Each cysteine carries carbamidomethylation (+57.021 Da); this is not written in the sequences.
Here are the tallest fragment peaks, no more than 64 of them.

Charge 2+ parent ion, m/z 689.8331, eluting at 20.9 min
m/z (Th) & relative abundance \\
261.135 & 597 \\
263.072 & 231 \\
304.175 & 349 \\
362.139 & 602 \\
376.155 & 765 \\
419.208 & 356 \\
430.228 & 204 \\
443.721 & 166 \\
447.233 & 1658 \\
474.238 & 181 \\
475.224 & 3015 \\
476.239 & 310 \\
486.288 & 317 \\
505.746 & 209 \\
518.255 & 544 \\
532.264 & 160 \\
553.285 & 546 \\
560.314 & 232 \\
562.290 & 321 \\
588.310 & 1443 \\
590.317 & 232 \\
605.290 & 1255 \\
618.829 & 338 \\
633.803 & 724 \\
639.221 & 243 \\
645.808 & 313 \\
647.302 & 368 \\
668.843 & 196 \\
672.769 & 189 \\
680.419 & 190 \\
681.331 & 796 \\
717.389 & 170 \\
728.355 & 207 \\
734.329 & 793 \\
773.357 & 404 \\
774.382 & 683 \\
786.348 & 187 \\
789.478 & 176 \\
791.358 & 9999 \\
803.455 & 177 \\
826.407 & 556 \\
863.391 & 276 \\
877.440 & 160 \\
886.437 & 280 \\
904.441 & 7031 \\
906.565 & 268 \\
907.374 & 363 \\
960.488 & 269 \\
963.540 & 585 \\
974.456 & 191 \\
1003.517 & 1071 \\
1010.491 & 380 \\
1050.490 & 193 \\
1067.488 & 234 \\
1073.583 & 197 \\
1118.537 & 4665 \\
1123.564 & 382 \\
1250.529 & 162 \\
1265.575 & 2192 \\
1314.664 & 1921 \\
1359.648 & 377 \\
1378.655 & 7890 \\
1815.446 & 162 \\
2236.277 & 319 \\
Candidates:
1. IM(ox)N(deam)VIGESVDER, firm, 99%
Modifications: oxidation on M2 and deamidation on N3; Precursor mass error: +5.1 ppm; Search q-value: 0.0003; Protein: ATP synthase subunit beta (AM587_10013144, W2GK80); Observed mass: 1377.652 Da; Residues the ladder does not order: D10-R12
Peak labels:
| m/z | ion |
|---|---|
| 263.072 | internal M(ox)N(deam) |
| 362.139 | internal M(ox)N(deam)V |
| 376.155 | b3 |
| 443.721 | y8-H2O²⁺ |
| 475.224 | b4 |
| 518.255 | y4 |
| 560.314 | a5 |
| 588.310 | b5 |
| 605.290 | y5 |
| 734.329 | y6 |
| 773.357 | y7-H2O |
| 774.382 | b7 |
| 791.358 | y7 |
| 886.437 | y8-H2O |
| 904.441 | y8 |
| 960.488 | b9 |
| 1003.517 | y9 |
| 1118.537 | y10 |
| 1265.575 | y11 |
| 1378.655 | precursor |

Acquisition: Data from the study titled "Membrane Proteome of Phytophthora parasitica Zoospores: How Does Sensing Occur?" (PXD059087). Source organism: Phytophthora nicotianae. Conditions of this sample: material: zoospore flagella membrane fraction; time: zoospore stage; medium: V8 liquid medium, then 2% water agar for 7 days, zoospores released in water; extract: membrane-enriched (Mem-PER), SDS-PAGE gel band in-gel tryptic digest. Protease for the digest: trypsin. Run on timsTOF Pro.